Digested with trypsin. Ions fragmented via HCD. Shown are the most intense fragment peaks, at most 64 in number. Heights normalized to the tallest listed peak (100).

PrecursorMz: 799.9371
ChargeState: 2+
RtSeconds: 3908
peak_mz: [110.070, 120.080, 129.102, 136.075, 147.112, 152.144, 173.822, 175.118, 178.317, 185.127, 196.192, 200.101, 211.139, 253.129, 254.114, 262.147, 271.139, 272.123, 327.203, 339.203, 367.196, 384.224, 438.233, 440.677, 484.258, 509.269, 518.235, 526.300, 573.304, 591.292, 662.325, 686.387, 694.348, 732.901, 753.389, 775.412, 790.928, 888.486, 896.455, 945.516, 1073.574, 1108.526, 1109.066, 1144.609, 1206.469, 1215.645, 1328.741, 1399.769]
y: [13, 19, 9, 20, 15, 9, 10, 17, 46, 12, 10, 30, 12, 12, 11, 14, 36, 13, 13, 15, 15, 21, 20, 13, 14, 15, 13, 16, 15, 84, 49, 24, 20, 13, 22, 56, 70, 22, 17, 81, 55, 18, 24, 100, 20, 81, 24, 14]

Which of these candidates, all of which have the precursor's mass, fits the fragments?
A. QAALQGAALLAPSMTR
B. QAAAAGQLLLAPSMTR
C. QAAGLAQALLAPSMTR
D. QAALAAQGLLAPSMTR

D, namely QAALAAQGLLAPSMTR. Totals of matched b and y ions: 11 for A, 9 for B, 9 for C and 15 for D.

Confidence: 99%
Peaks accounted for: 175.12 y1 | 185.13 internal AL | 200.10 b2 | 253.13 b3-H2O | 254.11 b3-NH3 | 271.14 b3 | 327.20 internal AALA | 367.20 b4-NH3 | 384.22 b4 | 438.23 b5-NH3 | 509.27 b6-NH3 | 526.30 b6 | 591.29 y5 | 662.33 y6 | 694.35 b8-NH3 | 775.41 y7 | 790.93 prec-H2O^2+ | 888.49 y8 | 945.52 y9 | 1073.57 y10 | 1144.61 y11 | 1215.65 y12 | 1328.74 y13 | 1399.77 y14